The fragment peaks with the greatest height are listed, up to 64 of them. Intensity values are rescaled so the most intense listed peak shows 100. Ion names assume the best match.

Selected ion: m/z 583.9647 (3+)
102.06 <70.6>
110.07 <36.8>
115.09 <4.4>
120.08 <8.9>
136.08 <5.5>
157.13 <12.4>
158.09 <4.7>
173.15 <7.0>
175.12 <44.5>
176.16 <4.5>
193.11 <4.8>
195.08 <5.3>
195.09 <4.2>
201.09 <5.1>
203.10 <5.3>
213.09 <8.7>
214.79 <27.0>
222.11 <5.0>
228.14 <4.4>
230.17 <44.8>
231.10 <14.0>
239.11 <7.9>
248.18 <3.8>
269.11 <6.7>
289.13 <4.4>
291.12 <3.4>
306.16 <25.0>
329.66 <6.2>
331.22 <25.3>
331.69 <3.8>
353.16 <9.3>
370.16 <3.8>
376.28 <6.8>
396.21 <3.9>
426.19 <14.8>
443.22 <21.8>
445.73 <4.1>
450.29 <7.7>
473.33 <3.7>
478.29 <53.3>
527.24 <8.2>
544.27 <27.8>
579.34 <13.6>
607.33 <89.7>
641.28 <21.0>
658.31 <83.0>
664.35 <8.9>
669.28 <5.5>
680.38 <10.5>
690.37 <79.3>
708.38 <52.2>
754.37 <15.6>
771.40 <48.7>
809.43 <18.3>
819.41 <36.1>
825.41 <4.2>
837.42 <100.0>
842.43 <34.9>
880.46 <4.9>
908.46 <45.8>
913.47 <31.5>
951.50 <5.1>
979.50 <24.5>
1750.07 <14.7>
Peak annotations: y1 +R 175.12, y2 +M 306.16, y3 +H 443.22, y3++ 222.11, y4 +T 544.27, y5 +N 658.31, y5++ 329.66, y6 +L 771.40, y7 +A 842.43, y8 +A 913.47, b1 +(tmt)-T 331.22, b2 +F 478.29, b3 +E 607.33, b4 +T 708.38, b5 +E 837.42, b6 +A 908.46, b7 +A 979.50, y1-NH3 158.09, y2-NH3 289.13, y3-NH3 426.19, y4-NH3 527.24, y5-NH3 641.28, y6-NH3 754.37, y7-NH3 825.41, b4-H2O 690.37, b5-H2O 819.41, a2 450.29, a3 579.34, a4 680.38, a5 809.43, a6 880.46, a7 951.50, internal EA 201.09, internal ET-CO 203.10, internal ET-H2O 213.09, internal LN 228.14, internal ET 231.10, internal TH 239.11, internal HM 269.11, internal NTH 353.16, internal THM 370.16, imm(E) 102.06, imm(H) 110.07, imm(F) 120.08, tag ion 230.17
What it could be:
  (tmt)-TFETEAALNTHMR | 99%
Modified residues: a TMT 6/10/11-plex tag on the N-terminus | Elemental formula: C72[13C]4H121N20[15N]O24S | Theoretical neutral mass: 1748.8719 Da | Mass error: +0.2 ppm | Bond coverage: 12 of 12 | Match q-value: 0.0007 | Protein match: Zinc finger protein 532 (ZNF532, Q9HCE3) | Observed mass: 1748.872 Da | Residues whose order the peaks leave open: none

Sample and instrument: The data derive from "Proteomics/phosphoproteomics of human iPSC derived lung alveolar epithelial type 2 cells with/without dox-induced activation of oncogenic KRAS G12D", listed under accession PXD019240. This one is from Homo sapiens. Conditions of this sample: strain: iPSC line with NKX2-1 GFP and SFTPC tdTomato reporters; material: iPSC-derived alveolar epithelial type 2 cells; genotype: doxycycline-inducible KRAS G12D in AAVS1; extract: whole proteome; tmt mix: doxycycline vs vehicle. Protease used: trypsin. Instrument for these spectra: Q Exactive HF-X. Peaks come from MaxQuant's processed lists, in which most multiply charged fragments are given as 1+.